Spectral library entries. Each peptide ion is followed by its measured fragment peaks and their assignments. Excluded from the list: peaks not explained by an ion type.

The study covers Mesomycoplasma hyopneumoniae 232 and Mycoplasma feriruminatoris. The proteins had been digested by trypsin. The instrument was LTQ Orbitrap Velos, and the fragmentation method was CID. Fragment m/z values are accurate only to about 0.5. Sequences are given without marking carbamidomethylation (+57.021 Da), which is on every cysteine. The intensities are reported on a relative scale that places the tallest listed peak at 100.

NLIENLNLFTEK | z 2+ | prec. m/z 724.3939
peak 228.00 I=8.3 [b2],
peak 324.18 I=4.3 [b3-NH3],
peak 341.17 I=30.2 [b3],
peak 377.19 I=17.3 [y3],
peak 470.23 I=7.8 [b4],
peak 524.29 I=28.4 [y4],
peak 525.41 I=5.1 [y4+i],
peak 567.28 I=8.2 [b5-NH3],
peak 584.36 I=5.4 [b5],
peak 610.99 I=24.9 [y10(2+)],
peak 637.30 I=17.4 [y5],
peak 667.60 I=5.8 [y11(2+)],
peak 680.40 I=22.2 [b6-NH3],
peak 681.49 I=6.1 [b6-NH3+i],
peak 697.43 I=13.0 [b6],
peak 698.49 I=5.5 [b6+i],
peak 751.39 I=58.3 [y6],
peak 752.43 I=18.6 [y6+i],
peak 864.46 I=20.0 [y7],
peak 865.54 I=8.1 [y7+i],
peak 907.49 I=9.2 [b8-NH3],
peak 924.55 I=10.9 [b8],
peak 925.55 I=4.2 [b8+i],
peak 978.54 I=46.2 [y8],
peak 979.55 I=18.3 [y8+i],
peak 1054.67 I=6.0 [b9-NH3],
peak 1071.67 I=10.0 [b9],
peak 1072.61 I=5.6 [b9+i],
peak 1089.67 I=5.6 [y9-H2O],
peak 1090.62 I=10.1 [y9-NH3],
peak 1107.59 I=100.0 [y9],
peak 1108.60 I=47.0 [y9+i],
peak 1220.69 I=64.1 [y10],
peak 1221.74 I=31.7 [y10+i]
Probability correct: 99%

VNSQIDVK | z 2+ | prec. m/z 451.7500
peak 147.14 I=8.4 [y1],
peak 197.07 I=11.4 [b2-NH3],
peak 214.07 I=25.8 [b2],
peak 228.16 I=5.7 [y2-H2O],
peak 246.18 I=61.2 [y2],
peak 301.17 I=7.5 [b3],
peak 336.22 I=5.6 [y6-H2O(2+)],
peak 361.27 I=20.2 [y3],
peak 393.38 I=20.3 [y7-H2O(2+)],
peak 411.36 I=6.2 [b4-H2O],
peak 412.29 I=12.0 [b4-NH3],
peak 474.33 I=24.0 [y4],
peak 525.35 I=6.0 [b5-NH3],
peak 602.36 I=13.7 [y5],
peak 639.34 I=31.8 [b6-H2O],
peak 657.35 I=22.3 [b6],
peak 658.33 I=6.4 [b6+i],
peak 671.41 I=19.2 [y6-H2O],
peak 689.42 I=100.0 [y6],
peak 690.39 I=24.2 [y6+i],
peak 739.40 I=10.4 [b7-NH3],
peak 756.40 I=9.0 [b7],
peak 785.46 I=7.0 [y7-H2O],
peak 786.43 I=7.5 [y7-NH3],
peak 803.47 I=20.5 [y7]
Probability correct: 99%

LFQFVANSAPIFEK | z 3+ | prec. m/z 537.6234
peak 233.19 I=6.9 [a2],
peak 261.05 I=11.8 [b2],
peak 317.22 I=21.0 [y5(2+)],
peak 389.16 I=8.0 [b3],
peak 453.36 I=7.8 [y8(2+)],
peak 454.38 I=12.4 [b8(2+)],
peak 479.87 I=19.8 [y9-H2O(2+)],
peak 480.84 I=66.5 [b9-H2O(2+)],
peak 602.95 I=11.1 [y11-H2O(2+)],
peak 633.33 I=100.0 [y5],
peak 634.38 I=28.9 [y5+i],
peak 667.02 I=45.0 [y12-H2O(2+)],
peak 675.80 I=6.7 [y12(2+)],
peak 704.38 I=16.7 [y6],
peak 740.54 I=9.4 [y13-H2O(2+)],
peak 791.44 I=8.6 [y7],
peak 889.42 I=9.9 [b8-H2O],
peak 907.50 I=6.7 [b8]
Probability correct: 99%

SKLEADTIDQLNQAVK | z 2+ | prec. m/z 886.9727
peak 311.28 I=11.7 [b3-H2O],
peak 458.25 I=11.2 [b4],
peak 529.25 I=12.3 [b5],
peak 559.36 I=29.4 [y5],
peak 626.40 I=14.1 [b6-H2O],
peak 644.35 I=31.1 [b6],
peak 672.41 I=27.1 [y6],
peak 673.52 I=11.9 [y6+i],
peak 727.46 I=11.7 [b7-H2O],
peak 745.46 I=13.7 [b7],
peak 783.48 I=37.2 [y7-NH3],
peak 800.50 I=64.1 [y7],
peak 801.45 I=21.5 [y7+i],
peak 840.52 I=22.9 [b8-H2O],
peak 858.48 I=38.6 [b8],
peak 859.54 I=13.3 [b8+i],
peak 915.49 I=100.0 [y8],
peak 916.51 I=50.1 [y8+i],
peak 955.62 I=10.9 [b9-H2O],
peak 973.51 I=46.5 [b9],
peak 974.46 I=19.2 [b9+i],
peak 1028.66 I=41.8 [y9],
peak 1029.59 I=20.8 [y9+i],
peak 1129.64 I=77.8 [y10],
peak 1130.64 I=37.1 [y10+i],
peak 1214.68 I=24.4 [b11],
peak 1215.61 I=15.1 [b11+i],
peak 1244.67 I=50.7 [y11],
peak 1245.73 I=33.9 [y11+i],
peak 1315.70 I=61.8 [y12],
peak 1316.78 I=38.5 [y12+i],
peak 1444.75 I=37.6 [y13],
peak 1445.72 I=24.7 [y13+i],
peak 1527.82 I=11.8 [b14],
peak 1557.90 I=27.3 [y14],
peak 1558.89 I=20.4 [y14+i]
Probability correct: 99%

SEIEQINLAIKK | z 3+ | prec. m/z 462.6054
peak 188.98 I=4.1 [a2],
peak 217.02 I=9.4 [b2],
peak 519.84 I=5.8 [y9-H2O(2+)],
peak 528.94 I=16.8 [y9(2+)],
peak 585.50 I=100.0 [y10(2+)],
peak 650.06 I=3.7 [y11(2+)]
Probability correct: 99%

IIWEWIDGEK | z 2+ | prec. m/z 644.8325
peak 199.12 I=9.6 [a2],
peak 227.14 I=9.3 [b2],
peak 316.11 I=6.4 [y3-NH3],
peak 333.27 I=4.8 [y3],
peak 413.22 I=6.5 [b3],
peak 448.26 I=7.5 [y4],
peak 514.39 I=7.1 [a4],
peak 531.74 I=33.2 [y8(2+)],
peak 542.27 I=8.8 [b4],
peak 561.29 I=15.0 [y5],
peak 562.28 I=3.1 [y5+i],
peak 588.26 I=6.4 [y9(2+)],
peak 700.44 I=1.7 [a5],
peak 728.44 I=4.6 [b5],
peak 747.37 I=41.1 [y6],
peak 748.35 I=12.0 [y6+i],
peak 841.46 I=4.4 [b6],
peak 842.62 I=1.8 [b6+i],
peak 876.45 I=26.5 [y7],
peak 877.40 I=6.5 [y7+i],
peak 956.53 I=2.4 [b7],
peak 1062.52 I=100.0 [y8],
peak 1063.49 I=44.8 [y8+i],
peak 1142.76 I=3.2 [b9],
peak 1175.61 I=2.1 [y9]
Probability correct: 99%